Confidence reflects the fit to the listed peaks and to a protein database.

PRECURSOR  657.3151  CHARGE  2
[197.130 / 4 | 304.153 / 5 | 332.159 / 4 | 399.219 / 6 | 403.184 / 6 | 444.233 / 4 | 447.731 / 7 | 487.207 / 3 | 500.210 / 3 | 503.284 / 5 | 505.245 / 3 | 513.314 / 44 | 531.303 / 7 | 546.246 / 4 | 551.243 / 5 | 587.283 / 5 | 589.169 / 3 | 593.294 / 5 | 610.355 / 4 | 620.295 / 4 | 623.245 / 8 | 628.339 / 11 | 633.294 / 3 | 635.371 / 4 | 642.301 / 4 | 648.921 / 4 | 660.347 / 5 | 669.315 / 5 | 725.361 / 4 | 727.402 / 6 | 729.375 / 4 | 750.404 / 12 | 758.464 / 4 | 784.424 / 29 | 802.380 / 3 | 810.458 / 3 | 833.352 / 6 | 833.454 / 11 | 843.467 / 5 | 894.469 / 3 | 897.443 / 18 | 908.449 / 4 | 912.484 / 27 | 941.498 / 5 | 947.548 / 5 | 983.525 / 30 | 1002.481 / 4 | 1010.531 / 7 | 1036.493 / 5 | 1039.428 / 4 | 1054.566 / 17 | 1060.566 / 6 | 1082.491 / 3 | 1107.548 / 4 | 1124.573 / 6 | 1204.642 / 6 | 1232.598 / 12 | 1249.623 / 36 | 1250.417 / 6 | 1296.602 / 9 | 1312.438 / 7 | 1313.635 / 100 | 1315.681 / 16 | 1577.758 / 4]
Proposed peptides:
#1 (+42.01)-M(+15.99)NIM(+15.99)DFNVKK [90%]
Theoretical neutral mass: 1312.6155 Da; Precursor error: +0.1 ppm; Intensity explained: 10%; Bonds covered: 5 of 9; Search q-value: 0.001
Peak identities: y7 897.44, y6 750.40, y7-CH4SO 833.45, y8 1010.53, y9 1124.57, b8 1039.43, y9-NH3 1107.55
Likely interfering peptide: M(+15.99)LAAQGVDPGLAR/2 at m/z 657.85, with y5 513.31, y6 628.34, y7 727.40, y8 784.42, y9 912.48, y10 983.53, y11 1054.57

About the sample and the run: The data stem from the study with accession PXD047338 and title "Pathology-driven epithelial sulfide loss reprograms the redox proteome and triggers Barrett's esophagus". The sample was sourced from Homo sapiens. Recorded for this sample: material: esophageal biopsy. Peptides were generated by digestion with trypsin. Instrument used: timsTOF Pro 2.